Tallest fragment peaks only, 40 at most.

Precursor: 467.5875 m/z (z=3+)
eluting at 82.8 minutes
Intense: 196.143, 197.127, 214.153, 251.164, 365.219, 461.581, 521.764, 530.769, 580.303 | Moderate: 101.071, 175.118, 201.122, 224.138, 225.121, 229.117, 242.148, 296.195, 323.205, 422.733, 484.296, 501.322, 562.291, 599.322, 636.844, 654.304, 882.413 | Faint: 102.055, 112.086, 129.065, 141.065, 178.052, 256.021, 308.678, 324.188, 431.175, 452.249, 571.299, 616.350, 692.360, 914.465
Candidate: QLVESDIN[+0.9840]GLRR, 50% / QLVESDLN[+0.9840]GLRR, 50%
Fragment matches under the best match:
mz,ion
101.071,a1
102.055,imm. E
112.086,imm. R-NH3
175.118,y1
201.122,internal VE-CO
214.153,a2
224.138,b2-H2O
225.121,b2-NH3
229.117,internal VE
242.148,b2
251.164,y4^2+
308.678,y5^2+
323.205,b3-H2O
324.188,b3-NH3
365.219,y6^2+
422.733,y7^2+
431.175,internal VESD
452.249,b4-H2O
461.581,parent-H2O^3+
484.296,y4-NH3
501.322,y4
521.764,y9-H2O^2+
530.769,y9^2+
571.299,y10-H2O^2+
580.303,y10^2+
599.322,y5-NH3
616.350,y5
636.844,y11^2+
654.304,b6-H2O
882.413,b8-H2O
914.465,y8-NH3

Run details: The study's record names Homo sapiens and Mus musculus. Protease: trypsin. MS used: Q Exactive.